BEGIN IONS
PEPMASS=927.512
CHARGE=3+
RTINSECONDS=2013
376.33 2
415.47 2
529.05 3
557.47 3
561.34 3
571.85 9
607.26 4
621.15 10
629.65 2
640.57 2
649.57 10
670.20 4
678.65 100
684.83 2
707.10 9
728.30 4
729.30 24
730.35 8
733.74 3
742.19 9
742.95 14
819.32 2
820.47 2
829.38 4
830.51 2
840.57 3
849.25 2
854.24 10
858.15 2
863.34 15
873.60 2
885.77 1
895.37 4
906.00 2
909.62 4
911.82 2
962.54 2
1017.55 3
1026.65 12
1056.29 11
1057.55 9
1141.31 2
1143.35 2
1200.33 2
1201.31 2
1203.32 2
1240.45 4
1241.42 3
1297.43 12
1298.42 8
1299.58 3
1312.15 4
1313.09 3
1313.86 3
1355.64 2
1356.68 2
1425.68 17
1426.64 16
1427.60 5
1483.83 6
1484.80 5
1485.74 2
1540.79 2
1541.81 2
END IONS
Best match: [TMT6plex]-NQK[TMT6plex]PSQVN[Deamidated]GAPGSPTEPAGQK[TMT6plex] (prob. 95%)
Modified residues: a TMT 6/10/11-plex tag on the N-terminus, a TMT 6/10/11-plex tag on K3, deamidation on N8 and a TMT 6/10/11-plex tag on K21
Elemental formula: C111[13C]12H201N30[15N]3O39
Calculated monoisotopic mass: 2779.5073 Da
Explained intensity: 74%
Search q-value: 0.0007
Protein match: Myb-binding protein 1A (MYBBP1A, Q9BQG0)
Position in protein: 1255-1275
Stretches of unproven order: N1-K3, P4-V7, G12-S13, P14-E16, P17-A18, G19-K21
Explained peaks:
- 678.65: b8++
- 729.30: y5
- 1425.68: y13
- 1426.64: y13 isotope
- 863.34: b13++
- 1297.43: y11
- 1026.65: b16++
- 1056.29: y8
- 649.57: y11++
- 621.15: b7++
- 854.24: b13-H2O++ or b13-NH3++
- 742.19: b10++
- 707.10: b9++
- 730.35: y5 isotope
- 1298.42: y11 isotope
- 1483.83: b10
- 1484.80: b10 isotope
- 829.38: b3
- 1240.45: b7
- 1017.55: b16-H2O++
- 1241.42: b7 isotope
- 561.34: y3
- 1355.64: b8
- 684.83: y12++
- 1356.68: b8 isotope
- 1540.79: y14
- 1200.33: y10
- 1541.81: y14 isotope
- 830.51: b3 isotope

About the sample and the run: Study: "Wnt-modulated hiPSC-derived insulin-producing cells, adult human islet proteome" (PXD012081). Material from Homo sapiens was analysed. Sample details: run type: fraction series; material: hiPSC-derived pancreatic endocrine cells and adult pancreatic islets (mixed in TMT pool); extract: basic pH reversed-phase peptide fraction. Proteins were subjected to digestion with trypsin. Fragmentation by CID; spectra measured on Orbitrap Fusion. Low-resolution MS/MS; allow 0.5 m/z on fragment masses.